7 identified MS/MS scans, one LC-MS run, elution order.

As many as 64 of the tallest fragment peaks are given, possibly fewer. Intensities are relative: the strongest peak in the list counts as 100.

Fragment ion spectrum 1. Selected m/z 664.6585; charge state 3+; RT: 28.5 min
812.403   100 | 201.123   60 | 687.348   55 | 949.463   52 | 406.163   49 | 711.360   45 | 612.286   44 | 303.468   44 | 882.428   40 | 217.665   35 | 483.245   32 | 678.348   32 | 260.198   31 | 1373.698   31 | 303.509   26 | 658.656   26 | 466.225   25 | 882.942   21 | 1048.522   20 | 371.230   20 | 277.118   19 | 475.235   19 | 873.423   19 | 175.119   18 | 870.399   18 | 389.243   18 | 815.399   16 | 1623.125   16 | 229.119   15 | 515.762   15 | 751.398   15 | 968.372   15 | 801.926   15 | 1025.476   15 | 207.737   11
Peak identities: 175.119 -> y1+, 201.123 -> a2+, 229.119 -> b2+, 475.235 -> y8++, 483.245 -> y4+, 515.762 -> y9-H2O++, 612.286 -> y5+, 658.656 -> p-H2O+++, 678.348 -> y12-H2O++, 687.348 -> y12++, 711.360 -> y6+, 751.398 -> y13++, 801.926 -> y14++, 812.403 -> y7+, 815.399 -> b7+, 873.423 -> y15-H2O++, 882.428 -> y15++, 949.463 -> y8+, 1048.522 -> y9+, 1373.698 -> y12+
Top candidate: EVC[+58.0055]TKPVEVHTVEGNHR - high

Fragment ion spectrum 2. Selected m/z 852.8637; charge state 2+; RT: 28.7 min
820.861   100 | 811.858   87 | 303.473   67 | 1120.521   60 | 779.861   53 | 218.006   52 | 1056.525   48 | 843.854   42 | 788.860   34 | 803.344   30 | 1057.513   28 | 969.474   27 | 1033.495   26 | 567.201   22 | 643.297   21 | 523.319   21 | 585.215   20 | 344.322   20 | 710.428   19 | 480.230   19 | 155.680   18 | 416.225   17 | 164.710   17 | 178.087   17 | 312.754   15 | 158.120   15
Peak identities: 480.230 -> y4+, 567.201 -> b5-H2O+, 585.215 -> b5+, 643.297 -> y5+, 843.854 -> p-H2O++, 1033.495 -> y8+, 1056.525 -> y9-CH4SO+, 1120.521 -> y9+
Top candidate: EM(+15.99)NGHSNYIYSM(+15.99)AR - high
Calculated mass: 1703.7032 Da

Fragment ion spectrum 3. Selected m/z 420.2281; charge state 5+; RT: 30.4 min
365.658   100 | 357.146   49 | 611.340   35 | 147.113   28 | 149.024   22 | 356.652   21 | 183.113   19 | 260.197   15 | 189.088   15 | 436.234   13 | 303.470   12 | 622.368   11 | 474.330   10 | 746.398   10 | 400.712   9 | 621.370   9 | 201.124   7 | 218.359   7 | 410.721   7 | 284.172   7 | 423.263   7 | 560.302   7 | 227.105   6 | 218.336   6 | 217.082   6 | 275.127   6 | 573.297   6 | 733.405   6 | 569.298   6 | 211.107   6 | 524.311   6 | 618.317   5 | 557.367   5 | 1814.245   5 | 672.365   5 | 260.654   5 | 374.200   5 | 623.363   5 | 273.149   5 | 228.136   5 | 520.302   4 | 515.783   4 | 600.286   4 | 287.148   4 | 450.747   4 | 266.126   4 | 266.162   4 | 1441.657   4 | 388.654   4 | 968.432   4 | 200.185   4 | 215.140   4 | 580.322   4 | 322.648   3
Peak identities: 147.113 -> y1+, 260.654 -> y4++, 266.126 -> b2+, 266.162 -> y2-H2O+, 284.172 -> y2+, 287.148 -> b5++, 400.712 -> b7++, 436.234 -> b4+, 520.302 -> y4+, 560.302 -> b10-H2O++, 569.298 -> b10++, 573.297 -> b5+, 611.340 -> y16+++, 672.365 -> b6+, 746.398 -> y6+
Top candidate: HQAVHVQISHLTPEVHHK - very high
Calculated mass: 2096.1028 Da

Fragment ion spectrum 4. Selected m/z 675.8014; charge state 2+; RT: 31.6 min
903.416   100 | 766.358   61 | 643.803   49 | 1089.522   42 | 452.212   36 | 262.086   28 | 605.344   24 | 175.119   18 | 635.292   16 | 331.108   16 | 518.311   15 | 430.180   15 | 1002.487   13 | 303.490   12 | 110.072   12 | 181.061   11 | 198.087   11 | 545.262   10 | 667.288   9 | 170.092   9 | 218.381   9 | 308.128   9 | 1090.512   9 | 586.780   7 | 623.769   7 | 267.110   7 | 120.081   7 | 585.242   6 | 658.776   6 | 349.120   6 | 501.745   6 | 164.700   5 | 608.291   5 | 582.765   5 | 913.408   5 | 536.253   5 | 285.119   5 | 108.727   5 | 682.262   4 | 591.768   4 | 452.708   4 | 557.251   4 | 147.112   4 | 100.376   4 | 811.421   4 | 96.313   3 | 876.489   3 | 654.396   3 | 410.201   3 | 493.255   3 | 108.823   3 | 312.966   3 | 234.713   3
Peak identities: 110.072 -> H immonium, 120.081 -> F immonium, 175.119 -> y1+, 198.087 -> b2-CH4SO+, 262.086 -> b2+, 285.119 -> b3-CH4SO+, 331.108 -> b3-H2O+, 349.120 -> b3+, 430.180 -> b4-H2O+, 452.212 -> y7++, 501.745 -> y8++, 518.311 -> y4+, 536.253 -> y9-H2O++, 545.262 -> y9++, 557.251 -> a5+, 585.242 -> b5+, 605.344 -> y5+, 643.803 -> p-CH4SO++, 667.288 -> p-NH3++, 682.262 -> b6-CH4SO+, 766.358 -> y6+, 903.416 -> y7+, 1002.487 -> y8+, 1089.522 -> y9+
Top candidate: NM[+15.9949]SVHC[+58.0055]SPVFR - high

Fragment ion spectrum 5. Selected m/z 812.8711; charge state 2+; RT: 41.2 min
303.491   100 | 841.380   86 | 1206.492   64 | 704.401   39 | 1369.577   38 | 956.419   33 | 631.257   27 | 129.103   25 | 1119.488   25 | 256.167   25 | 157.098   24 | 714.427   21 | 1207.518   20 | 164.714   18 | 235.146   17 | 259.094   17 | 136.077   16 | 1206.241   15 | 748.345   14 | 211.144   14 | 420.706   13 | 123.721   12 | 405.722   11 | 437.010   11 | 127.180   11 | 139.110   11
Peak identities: 129.103 -> a2+, 136.077 -> Y immonium, 157.098 -> b2+, 211.144 -> internal PI, 256.167 -> b3+, 631.257 -> y5+, 841.380 -> y7+, 956.419 -> y8+, 1119.488 -> y9+, 1206.492 -> y10+, 1369.577 -> y11+
Top candidate: GVVYSYDPIGHC[+58.0055]EK - high

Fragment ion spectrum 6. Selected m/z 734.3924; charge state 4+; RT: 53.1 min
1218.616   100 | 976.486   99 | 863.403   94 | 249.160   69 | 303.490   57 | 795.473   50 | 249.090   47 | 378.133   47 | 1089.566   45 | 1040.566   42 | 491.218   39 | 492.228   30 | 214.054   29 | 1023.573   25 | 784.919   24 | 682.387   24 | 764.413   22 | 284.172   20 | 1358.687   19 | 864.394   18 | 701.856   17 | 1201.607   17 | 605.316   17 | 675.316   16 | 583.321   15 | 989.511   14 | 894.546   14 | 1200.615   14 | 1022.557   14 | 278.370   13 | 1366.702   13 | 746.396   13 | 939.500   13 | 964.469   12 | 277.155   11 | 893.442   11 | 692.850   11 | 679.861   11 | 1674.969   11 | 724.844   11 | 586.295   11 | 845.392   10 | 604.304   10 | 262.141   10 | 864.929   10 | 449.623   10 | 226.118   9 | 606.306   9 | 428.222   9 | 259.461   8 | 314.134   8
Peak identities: 249.160 -> a2+, 277.155 -> b2+, 284.172 -> y2+, 583.321 -> y5+, 679.861 -> y12++, 682.387 -> y6+, 784.919 -> y14++, 795.473 -> y7+, 894.546 -> y8+, 939.500 -> b9+, 989.511 -> y18-H2O++, 1022.557 -> b10-H2O+, 1023.573 -> y9+, 1040.566 -> b10+, 1358.687 -> y12+, 1366.702 -> b13+
Top candidate: YIANLGHGITPQTPITSM(+15.99)EVLVEAVHK - high
Calculated mass: 2933.5321 Da
Apparently also in the isolation window: TM(+15.99)ELIEELTEDK (2+), giving 249.090 -> b2+, 262.141 -> y2+, 378.133 -> b3+, 491.218 -> b4+, 492.228 -> y4+, 604.304 -> b5+, 605.316 -> y5+, 863.403 -> y7+, 976.486 -> y8+, 1089.566 -> y9+, 1218.616 -> y10+

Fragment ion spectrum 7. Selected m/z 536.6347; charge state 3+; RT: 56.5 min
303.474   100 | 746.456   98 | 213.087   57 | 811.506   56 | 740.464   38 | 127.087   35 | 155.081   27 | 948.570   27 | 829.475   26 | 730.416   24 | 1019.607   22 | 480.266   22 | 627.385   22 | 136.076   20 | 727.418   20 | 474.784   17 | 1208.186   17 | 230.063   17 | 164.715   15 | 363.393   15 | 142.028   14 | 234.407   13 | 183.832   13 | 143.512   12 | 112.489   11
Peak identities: 127.087 -> a2+, 136.076 -> Y immonium, 155.081 -> b2+, 474.784 -> y8++, 627.385 -> y5+, 727.418 -> y13++, 740.464 -> y6+, 811.506 -> y7+, 948.570 -> y8+, 1019.607 -> y9+
Top candidate: GPYTAVAHALEIIPR - high
Calculated mass: 1606.8831 Da

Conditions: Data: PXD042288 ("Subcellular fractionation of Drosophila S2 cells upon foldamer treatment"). Sampled organism(s): Drosophila melanogaster. Recorded for this sample: material: cultured cells; medium: Schneider's Drosophila medium; time: 48 h. Enzymatic digestion was performed using trypsin. How were the spectra acquired? On Q Exactive HF, using HCD.